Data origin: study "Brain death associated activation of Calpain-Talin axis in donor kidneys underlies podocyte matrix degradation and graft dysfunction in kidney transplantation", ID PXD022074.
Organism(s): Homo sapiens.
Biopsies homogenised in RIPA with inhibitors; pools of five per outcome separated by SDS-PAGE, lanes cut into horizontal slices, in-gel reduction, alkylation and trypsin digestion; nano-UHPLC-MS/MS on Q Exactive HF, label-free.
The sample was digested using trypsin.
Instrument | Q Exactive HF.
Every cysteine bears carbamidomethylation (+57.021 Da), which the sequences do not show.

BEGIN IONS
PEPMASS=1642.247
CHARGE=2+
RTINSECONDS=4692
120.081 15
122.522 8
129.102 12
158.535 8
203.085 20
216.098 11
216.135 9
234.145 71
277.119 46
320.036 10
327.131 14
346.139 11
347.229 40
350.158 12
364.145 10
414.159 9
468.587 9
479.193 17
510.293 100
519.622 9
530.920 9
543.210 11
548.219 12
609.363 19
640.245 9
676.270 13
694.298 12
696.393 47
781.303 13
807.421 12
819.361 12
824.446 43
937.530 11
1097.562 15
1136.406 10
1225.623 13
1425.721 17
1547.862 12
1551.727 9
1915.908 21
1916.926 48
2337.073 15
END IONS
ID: AMFESQSEDELTPFDMSIQCIQSVYISK
Estimated confidence: almost certain, 99%
Elemental formula: C142H219N33O50S3; Theoretical neutral mass: 3282.4771 Da; Bond coverage: 15 of 27; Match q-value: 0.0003; Protein match: X-ray repair cross-complementing protein 6 (XRCC6, P12956); Protein positions: 47-74; Observed mass: 3282.479 Da; Order not fixed by the main ion series: A1-M2, S5-Q6, S7-T12, P13-M16, S17-I18, S27-K28
Fragment assignments: y2 = 234.145; y3 = 347.229; y4 = 510.293; y5 = 609.363; y6 = 696.393; y7 = 824.446; y8 = 937.530; y9 = 1097.562; y10 = 1225.623; y12 = 1425.721; y16 = 1915.908; b2 = 203.085; b3 = 350.158; b4 = 479.193; b6 = 694.298; y1-H2O = 129.102; y2-H2O = 216.135; y7-NH3 = 807.421; b5-H2O = 548.219; b6-H2O = 676.270; b10-H2O = 1136.406; SQ internal = 216.098; FE internal = 277.119; F immonium = 120.081